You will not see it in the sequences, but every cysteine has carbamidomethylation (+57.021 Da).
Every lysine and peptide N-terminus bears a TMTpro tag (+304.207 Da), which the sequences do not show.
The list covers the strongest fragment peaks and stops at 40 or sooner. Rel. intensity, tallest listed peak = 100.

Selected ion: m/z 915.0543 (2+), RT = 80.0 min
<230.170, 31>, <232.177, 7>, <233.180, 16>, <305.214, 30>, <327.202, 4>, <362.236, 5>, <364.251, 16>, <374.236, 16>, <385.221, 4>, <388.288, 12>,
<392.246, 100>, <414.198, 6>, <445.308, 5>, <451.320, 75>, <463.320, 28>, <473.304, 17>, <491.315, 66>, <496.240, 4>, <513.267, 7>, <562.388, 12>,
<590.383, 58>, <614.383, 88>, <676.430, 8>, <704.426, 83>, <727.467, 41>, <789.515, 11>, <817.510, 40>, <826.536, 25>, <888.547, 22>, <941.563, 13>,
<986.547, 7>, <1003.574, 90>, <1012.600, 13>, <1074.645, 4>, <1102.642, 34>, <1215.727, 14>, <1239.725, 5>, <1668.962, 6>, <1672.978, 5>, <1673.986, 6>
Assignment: SVVNLADVIYK (near certain)
PTMs: only the fixed ones | Precursor error: -0.8 ppm | Share of listed intensity explained: 88% | Bonds covered: 10 of 10 | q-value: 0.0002 | Species: Rattus norvegicus | Precursor neutral mass: 1828.094 Da | Residues the ladder does not order: none
Peak annotations:
<230.170, 31> (none), <232.177, 7> (none), <233.180, 16> (none), <305.214, 30> (intact tag), <327.202, 4> (internal VNL), <362.236, 5> (none), <364.251, 16> (a1+), <374.236, 16> (none), <385.221, 4> (none), <388.288, 12> (none),
<392.246, 100> (b1+), <414.198, 6> (internal NLAD), <445.308, 5> (none), <451.320, 75> (y1+), <463.320, 28> (a2+), <473.304, 17> (b2-H2O+), <491.315, 66> (b2+), <496.240, 4> (none), <513.267, 7> (none), <562.388, 12> (a3+),
<590.383, 58> (b3+), <614.383, 88> (y2+), <676.430, 8> (a4+), <704.426, 83> (b4+), <727.467, 41> (y3+), <789.515, 11> (a5+), <817.510, 40> (b5+), <826.536, 25> (y4+), <888.547, 22> (b6+), <941.563, 13> (y5+),
<986.547, 7> (b7-NH3+), <1003.574, 90> (b7+), <1012.600, 13> (y6+), <1074.645, 4> (a8+), <1102.642, 34> (b8+), <1215.727, 14> (b9+), <1239.725, 5> (y8+), <1668.962, 6> (none), <1672.978, 5> (none), <1673.986, 6> (none)

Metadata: Sample origin: Rattus norvegicus. Experimental condition: material: whole brain. Protein digestion was performed with trypsin. These are HCD spectra acquired on Orbitrap Fusion.